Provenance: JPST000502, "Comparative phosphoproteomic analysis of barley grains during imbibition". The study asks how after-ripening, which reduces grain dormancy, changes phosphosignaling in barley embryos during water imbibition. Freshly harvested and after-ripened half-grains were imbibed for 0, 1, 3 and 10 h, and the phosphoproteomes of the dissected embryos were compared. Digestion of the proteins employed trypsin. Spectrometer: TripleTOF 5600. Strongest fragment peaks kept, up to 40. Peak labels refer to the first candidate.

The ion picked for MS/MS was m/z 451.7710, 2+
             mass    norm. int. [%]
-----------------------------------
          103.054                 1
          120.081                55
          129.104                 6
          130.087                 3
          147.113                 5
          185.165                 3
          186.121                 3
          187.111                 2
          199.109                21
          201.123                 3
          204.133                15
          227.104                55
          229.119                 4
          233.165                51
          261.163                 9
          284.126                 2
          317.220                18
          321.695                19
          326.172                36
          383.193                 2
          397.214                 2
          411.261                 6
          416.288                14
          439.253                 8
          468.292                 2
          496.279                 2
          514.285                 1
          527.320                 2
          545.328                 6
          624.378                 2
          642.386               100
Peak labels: 147.113 y1; 204.133 y2; 317.220 y3; 416.288 y4; 545.328 y5; 642.386 y6; 321.695 y6^2+; 261.163 b2; 129.104 y1-18; 130.087 y1-17; 187.111 y2-17; 527.320 y5-18; 624.378 y6-18; 233.165 a2; 199.109 internal PE-28; 201.123 internal EV-28; 227.104 internal PE; 229.119 internal EV; 326.172 internal PEV; 439.253 internal IPEV; 496.279 internal PEVIG; 120.081 Imm-F
Candidate: FIPEVIGK, probability 0.99
PTMs: none; Elemental formula: C44H71N9O11; Matched intensity: 95%; Cleavages seen: 6 of 7; Precursor neutral mass: 901.527 Da